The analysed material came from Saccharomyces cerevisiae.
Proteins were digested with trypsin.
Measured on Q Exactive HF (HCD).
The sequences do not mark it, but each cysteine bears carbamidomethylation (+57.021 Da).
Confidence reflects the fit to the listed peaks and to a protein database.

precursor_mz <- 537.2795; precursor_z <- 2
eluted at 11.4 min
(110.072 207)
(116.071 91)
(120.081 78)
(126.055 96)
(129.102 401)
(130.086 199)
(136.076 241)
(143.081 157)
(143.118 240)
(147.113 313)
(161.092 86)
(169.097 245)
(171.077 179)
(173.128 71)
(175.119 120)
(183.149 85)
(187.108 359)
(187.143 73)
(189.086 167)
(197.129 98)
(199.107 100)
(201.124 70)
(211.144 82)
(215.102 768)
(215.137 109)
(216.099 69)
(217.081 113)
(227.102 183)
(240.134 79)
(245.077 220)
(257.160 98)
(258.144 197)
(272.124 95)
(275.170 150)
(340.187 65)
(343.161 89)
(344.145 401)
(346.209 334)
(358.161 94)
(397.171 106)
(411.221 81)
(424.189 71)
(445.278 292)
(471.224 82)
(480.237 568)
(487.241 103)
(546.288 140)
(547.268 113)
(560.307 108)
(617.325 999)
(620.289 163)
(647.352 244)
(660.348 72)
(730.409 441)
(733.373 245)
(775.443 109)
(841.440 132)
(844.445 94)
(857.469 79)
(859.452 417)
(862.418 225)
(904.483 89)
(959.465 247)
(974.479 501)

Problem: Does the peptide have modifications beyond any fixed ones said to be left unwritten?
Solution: None to report.

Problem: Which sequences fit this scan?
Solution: VDELGDVAQK (secure)

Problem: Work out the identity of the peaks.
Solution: y1-18 at 129.102, y1-17 at 130.086, y1 at 147.113, a2 at 187.108, b2 at 215.102, DE-28 internal at 217.081, DE internal at 245.077, y2-18 at 257.160, y2-17 at 258.144, GDV internal at 272.124, y2 at 275.170, GDVA internal at 343.161, b3 at 344.145, y3 at 346.209, DEL internal at 358.161, y4 at 445.278, y5 at 560.307, y6 at 617.325, y7 at 730.409, y8-18 at 841.440, y8 at 859.452, y9 at 974.479

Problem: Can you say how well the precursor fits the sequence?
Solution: Taking 537.2773 as the calculated m/z, the error equals +4.1 ppm.

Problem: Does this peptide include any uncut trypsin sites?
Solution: None.

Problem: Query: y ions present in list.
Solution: y1, y2, y3, y4, y5, y6, y7, y8 and y9.